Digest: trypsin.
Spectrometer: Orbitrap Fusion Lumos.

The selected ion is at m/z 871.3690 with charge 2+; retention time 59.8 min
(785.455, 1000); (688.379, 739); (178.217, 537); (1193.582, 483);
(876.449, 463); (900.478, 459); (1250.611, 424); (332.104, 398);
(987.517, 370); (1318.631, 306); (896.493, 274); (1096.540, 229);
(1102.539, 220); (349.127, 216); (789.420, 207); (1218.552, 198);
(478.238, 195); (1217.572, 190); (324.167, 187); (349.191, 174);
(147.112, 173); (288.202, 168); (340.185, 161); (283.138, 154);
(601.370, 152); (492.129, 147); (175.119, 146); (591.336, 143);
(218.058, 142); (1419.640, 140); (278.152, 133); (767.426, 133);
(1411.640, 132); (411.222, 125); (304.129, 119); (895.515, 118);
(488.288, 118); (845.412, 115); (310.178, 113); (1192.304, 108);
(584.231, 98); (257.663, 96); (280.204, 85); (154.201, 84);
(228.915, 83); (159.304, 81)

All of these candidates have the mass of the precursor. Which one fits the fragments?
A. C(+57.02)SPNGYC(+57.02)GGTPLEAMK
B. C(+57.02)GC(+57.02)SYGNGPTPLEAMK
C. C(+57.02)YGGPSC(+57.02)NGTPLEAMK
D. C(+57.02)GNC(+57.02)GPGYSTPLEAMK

D, that is, C(+57.02)GNC(+57.02)GPGYSTPLEAMK.

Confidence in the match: 99%
Peak assignments: 147.112 y1 | 218.058 b2 | 278.152 y2 | 332.104 b3 | 340.185 int. PLE | 349.191 y3 | 411.222 int. PLEA | 478.238 y4 | 492.129 b4 | 688.379 y6 | 789.420 y7 | 876.449 y8 | 1096.540 y10 | 1193.582 y11 | 1250.611 y12